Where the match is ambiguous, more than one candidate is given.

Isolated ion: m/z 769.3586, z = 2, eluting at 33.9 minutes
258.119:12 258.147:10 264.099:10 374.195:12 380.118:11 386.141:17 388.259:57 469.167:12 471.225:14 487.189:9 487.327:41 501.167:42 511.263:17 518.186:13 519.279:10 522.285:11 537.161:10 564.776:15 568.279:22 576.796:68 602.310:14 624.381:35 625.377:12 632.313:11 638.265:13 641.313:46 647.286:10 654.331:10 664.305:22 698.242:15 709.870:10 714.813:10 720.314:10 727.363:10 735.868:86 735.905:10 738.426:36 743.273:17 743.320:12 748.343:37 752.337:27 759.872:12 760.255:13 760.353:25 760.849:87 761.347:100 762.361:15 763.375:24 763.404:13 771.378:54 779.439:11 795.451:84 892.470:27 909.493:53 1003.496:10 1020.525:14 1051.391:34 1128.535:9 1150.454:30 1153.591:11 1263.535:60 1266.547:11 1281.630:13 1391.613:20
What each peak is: y2-NH3 at 258.147, b3 at 386.141, y3 at 388.259, y4 at 487.327, b4 at 501.167, y9²⁺ at 519.279, y10-NH3²⁺ at 568.279, y10²⁺ at 576.796, y5 at 624.381, y11-H2O²⁺ at 632.313, y11²⁺ at 641.313, y6 at 738.426, b6 at 743.273, p-H2O²⁺ at 760.353, p-NH3²⁺ at 760.849, p-NH3²⁺ iso1 at 761.347, y7 at 795.451, y8-NH3 at 892.470, y8 at 909.493, y9-NH3 at 1020.525, b9 at 1051.391, b10 at 1150.454, b11 at 1263.535, y11 at 1281.630, b12 at 1391.613
Putative peptide: C[Pyro-carbamidomethyl]IEDQNGNHVIQK (confidence 75%)

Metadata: The sample under study is from Adineta vaga. The sample: material: whole animal soluble protein extract. The digesting enzyme was trypsin. The mass spectrometer was timsTOF Pro.